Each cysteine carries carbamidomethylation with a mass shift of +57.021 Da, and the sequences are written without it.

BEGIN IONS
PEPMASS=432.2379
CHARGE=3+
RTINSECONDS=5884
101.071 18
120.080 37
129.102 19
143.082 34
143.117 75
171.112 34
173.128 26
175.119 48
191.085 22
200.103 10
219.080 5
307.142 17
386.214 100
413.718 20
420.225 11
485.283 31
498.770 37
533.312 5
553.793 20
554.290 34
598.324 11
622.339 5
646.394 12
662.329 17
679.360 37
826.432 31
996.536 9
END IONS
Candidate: VAQGLFGHVPNR 99%
Monoisotopic mass: 1293.6942 Da; Intensity explained: 76%; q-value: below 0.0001; Organism: Pseudomonas putida; Order taken from the database: G4-L5, P10-N11
Peak annotations:
| m/z | ion |
|---|---|
| 101.071 | immonium Q |
| 120.080 | immonium F |
| 143.117 | a(2) |
| 171.112 | b(2) |
| 175.119 | y(1) |
| 200.103 | int. AQ |
| 386.214 | y(3) |
| 413.718 | y(7) 2+ |
| 485.283 | y(4) |
| 498.770 | y(9) 2+ |
| 554.290 | y(10)-NH3 2+ |
| 598.324 | y(11) 2+ |
| 622.339 | y(5) |
| 662.329 | y(6)-NH3 |
| 679.360 | y(6) |
| 826.432 | y(7) |
| 996.536 | y(9) |

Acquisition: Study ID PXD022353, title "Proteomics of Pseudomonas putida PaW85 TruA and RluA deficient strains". The material is from Pseudomonas putida KT2440. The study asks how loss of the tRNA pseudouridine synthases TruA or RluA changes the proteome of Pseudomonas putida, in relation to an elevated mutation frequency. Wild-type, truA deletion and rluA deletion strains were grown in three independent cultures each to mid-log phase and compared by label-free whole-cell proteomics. Recorded for this sample: strain: PaW85 (KT2440 isogenic); material: whole cells; genotype: rluA deletion; medium: M9 glucose + casamino acids; time: mid-log phase. The protease here was trypsin. These spectra were measured on LTQ Orbitrap XL.